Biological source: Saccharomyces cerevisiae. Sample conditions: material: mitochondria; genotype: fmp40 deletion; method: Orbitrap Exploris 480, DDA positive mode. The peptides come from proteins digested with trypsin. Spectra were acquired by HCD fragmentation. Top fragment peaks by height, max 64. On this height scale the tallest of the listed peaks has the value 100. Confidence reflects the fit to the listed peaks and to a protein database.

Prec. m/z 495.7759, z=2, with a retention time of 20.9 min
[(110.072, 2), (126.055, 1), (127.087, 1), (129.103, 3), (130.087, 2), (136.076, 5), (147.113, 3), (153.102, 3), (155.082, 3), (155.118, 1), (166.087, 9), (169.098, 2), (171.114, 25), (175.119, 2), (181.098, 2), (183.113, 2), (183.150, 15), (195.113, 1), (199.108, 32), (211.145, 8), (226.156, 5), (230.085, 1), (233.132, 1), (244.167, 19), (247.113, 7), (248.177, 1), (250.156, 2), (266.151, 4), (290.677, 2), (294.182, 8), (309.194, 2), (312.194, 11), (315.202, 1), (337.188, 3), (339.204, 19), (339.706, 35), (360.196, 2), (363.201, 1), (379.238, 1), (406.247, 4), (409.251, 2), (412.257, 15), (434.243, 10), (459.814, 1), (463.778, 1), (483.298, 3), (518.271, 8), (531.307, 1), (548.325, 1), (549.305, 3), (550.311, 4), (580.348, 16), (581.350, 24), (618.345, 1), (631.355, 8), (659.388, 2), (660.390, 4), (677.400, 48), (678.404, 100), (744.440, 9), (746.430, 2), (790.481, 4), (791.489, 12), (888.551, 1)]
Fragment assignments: [(175.119, "y1"), (183.113, "b2-CH4SO"), (247.113, "b2"), (360.196, "b3"), (463.778, "p-CH4SO²⁺"), (518.271, "y5"), (631.355, "y6"), (744.440, "y7")]
Top candidate: VM[+15.9949]IIGATNR (0.90)
Mods: oxidation on M2; Chemical formula: C41H75N13O13S; Theoretical neutral mass: 989.5328 Da; Intensity explained: 7%; From protein: Outer mitochondrial transmembrane helix translocase (MSP1, P28737); Protein's organism: Saccharomyces cerevisiae